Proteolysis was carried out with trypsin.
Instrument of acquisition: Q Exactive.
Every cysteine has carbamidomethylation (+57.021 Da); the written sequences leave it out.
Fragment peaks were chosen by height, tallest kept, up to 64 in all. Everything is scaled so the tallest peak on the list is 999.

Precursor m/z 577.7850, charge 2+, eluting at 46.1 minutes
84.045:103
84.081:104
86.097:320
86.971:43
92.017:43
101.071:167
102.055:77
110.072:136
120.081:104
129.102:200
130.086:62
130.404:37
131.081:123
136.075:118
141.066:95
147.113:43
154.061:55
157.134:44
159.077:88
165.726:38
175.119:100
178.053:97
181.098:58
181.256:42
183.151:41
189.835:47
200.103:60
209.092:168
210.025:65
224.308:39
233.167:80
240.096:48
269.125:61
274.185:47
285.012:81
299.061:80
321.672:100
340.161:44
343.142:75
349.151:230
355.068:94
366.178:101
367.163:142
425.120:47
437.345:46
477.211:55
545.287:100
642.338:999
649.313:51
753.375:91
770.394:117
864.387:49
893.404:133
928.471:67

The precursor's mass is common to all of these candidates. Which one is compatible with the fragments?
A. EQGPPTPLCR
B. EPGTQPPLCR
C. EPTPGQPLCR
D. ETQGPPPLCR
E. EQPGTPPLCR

Chosen: B (EPGTQPPLCR). Totals of matched b and y ions: 2 for A, 6 for B, 3 for C, 4 for D and 4 for E.

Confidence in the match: 99%
Peak assignments:
immonium E-H2O	84.045
immonium L/I	86.097
immonium Q	101.071
a1	102.055
int. GT-CO	131.081
int. GT-H2O	141.066
int. GT	159.077
y1	175.119
b2-H2O	209.092
y5++	321.672
b4-H2O	367.163
y4	545.287
y5	642.338
y6-NH3	753.375
y6	770.394
y8	928.471